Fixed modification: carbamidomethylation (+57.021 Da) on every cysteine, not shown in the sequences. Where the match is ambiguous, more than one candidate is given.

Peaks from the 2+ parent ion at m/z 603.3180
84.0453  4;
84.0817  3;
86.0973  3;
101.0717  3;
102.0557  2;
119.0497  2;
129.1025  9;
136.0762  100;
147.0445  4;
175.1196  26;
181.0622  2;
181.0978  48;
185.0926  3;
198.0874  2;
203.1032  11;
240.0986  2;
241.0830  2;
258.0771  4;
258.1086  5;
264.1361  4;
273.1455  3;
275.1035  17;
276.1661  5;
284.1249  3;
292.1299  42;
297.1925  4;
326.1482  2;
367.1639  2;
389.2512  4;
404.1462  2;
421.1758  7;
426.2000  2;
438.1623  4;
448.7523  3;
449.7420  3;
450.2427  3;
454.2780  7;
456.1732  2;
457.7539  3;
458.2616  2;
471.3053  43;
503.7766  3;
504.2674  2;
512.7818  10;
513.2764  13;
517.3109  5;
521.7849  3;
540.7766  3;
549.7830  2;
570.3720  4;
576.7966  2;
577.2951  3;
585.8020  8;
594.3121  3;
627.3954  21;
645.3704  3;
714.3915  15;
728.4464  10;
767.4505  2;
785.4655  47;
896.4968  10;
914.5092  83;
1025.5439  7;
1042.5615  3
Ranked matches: {"YQEGTGVPAKR": "very strong, 99%"}
Mods: none
Chemical formula: C52H84N16O17
Precursor mass error: +1.2 ppm
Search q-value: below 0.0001
Source protein: biotin synthase (FUG_LOCUS431632, A0A4E9EF55)
Location: 169-179
Precursor neutral mass: 1204.621 Da
Fragment assignments: 136.0762 Y immonium | 914.5092 y9 | 785.4655 y8 | 471.3053 y4 | 292.1299 b2 | 175.1196 y1 | 627.3954 y6 | 275.1035 b2-NH3 | 513.2764 y10-NH3 2+ | 512.7818 y10-H2O 2+ | 896.4968 y9-H2O | 728.4464 y7 | 1025.5439 y10-NH3 | 454.2780 y4-NH3 | 421.1758 b3 | 258.1086 internal QE | 570.3720 y5 | 264.1361 a2 | 84.0453 E-H2O immonium | 297.1925 internal PAK | 521.7849 y10 2+ | 84.0817 K-NH3 immonium | 101.0717 Q immonium | 594.3121 precursor-H2O 2+ | 457.7539 y9 2+ | 448.7523 y9-H2O 2+ | 1042.5615 y10 | 404.1462 b3-NH3 | 767.4505 y8-H2O | 240.0986 internal QE-H2O | 102.0557 E immonium

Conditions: Sample from Fusarium graminearum. The study characterises heat shock-induced stress granule-like structures in the wheat pathogen Fusarium graminearum, using purification followed by RNA-seq and proteomics. Proteins in the stress granule-enriched fraction were compared with whole-cell lysate under heat shock to find putative stress granule components, such as the mRNA export factor FgYra1. Sample details: extract: stress granule-enriched fraction. Digestion enzyme: trypsin. MS/MS acquired on Q Exactive.